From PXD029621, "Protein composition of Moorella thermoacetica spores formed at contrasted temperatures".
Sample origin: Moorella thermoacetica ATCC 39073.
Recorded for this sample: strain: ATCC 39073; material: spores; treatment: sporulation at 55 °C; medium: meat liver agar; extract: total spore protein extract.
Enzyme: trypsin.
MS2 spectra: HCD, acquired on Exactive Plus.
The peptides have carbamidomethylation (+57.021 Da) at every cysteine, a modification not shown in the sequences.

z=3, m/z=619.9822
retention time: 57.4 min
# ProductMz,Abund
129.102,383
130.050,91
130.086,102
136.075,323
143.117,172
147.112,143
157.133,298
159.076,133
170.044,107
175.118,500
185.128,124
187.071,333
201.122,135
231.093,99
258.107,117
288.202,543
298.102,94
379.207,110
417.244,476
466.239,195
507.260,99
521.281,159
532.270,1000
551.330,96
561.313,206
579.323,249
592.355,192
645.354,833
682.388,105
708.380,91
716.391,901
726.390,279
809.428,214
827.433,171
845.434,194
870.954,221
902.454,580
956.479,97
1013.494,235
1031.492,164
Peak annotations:
  175.12 y1+
  288.20 y2+
  417.24 y3+
  532.27 y4+
  645.35 y5+
  716.39 y6+
  845.43 y7+
  902.45 y8+
  1031.49 y9+
  185.13 b2+
  379.21 b4+
  466.24 b5+
  579.32 b6+
  726.39 b7+
  827.43 b8+
  956.48 b9+
  1013.49 b10+
  507.26 b10++
  561.31 b6-H2O+
  708.38 b7-H2O+
  809.43 b8-H2O+
  157.13 a2+
  551.33 a6+
  159.08 int. EG-CO
  187.07 int. EG
  201.12 int. SI
  258.11 int. GEA
Sequences that fit: {"ALGHSIFTEGEALDEIR": 0.99}
PTMs: none
Calculated monoisotopic mass: 1856.9268 Da
Intensity explained: 79%
Bond coverage: 14 of 16
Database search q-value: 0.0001
Order not fixed by the main ion series: A1-L2, G3-H4